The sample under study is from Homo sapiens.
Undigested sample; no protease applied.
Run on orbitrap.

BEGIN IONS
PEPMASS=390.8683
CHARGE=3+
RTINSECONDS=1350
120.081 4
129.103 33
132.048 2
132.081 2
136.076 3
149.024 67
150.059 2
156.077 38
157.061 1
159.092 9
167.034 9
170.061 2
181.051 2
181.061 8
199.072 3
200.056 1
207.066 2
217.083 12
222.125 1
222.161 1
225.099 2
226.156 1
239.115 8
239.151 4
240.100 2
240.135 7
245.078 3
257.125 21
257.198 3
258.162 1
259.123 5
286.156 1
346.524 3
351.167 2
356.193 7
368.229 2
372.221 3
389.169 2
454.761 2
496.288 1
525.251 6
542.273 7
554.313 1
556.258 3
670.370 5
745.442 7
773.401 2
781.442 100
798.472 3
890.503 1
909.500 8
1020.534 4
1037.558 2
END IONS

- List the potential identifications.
  DEQKKWVTH
Estimated probability: 0.99

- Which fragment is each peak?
  781.442: y6-NH3, 156.077: y1, 257.125: y2, 217.083: a2, 159.092: imm. W, 909.500: y7-NH3, 239.115: y2-H2O, 542.273: y4, 356.193: y3, 670.370: y5, 245.078: b2, 798.472: y6, 257.198: internal-KK, 454.761: y7-H2O++, 1037.558: y8-H2O, 286.156: internal-WV, 258.162: internal-WV-CO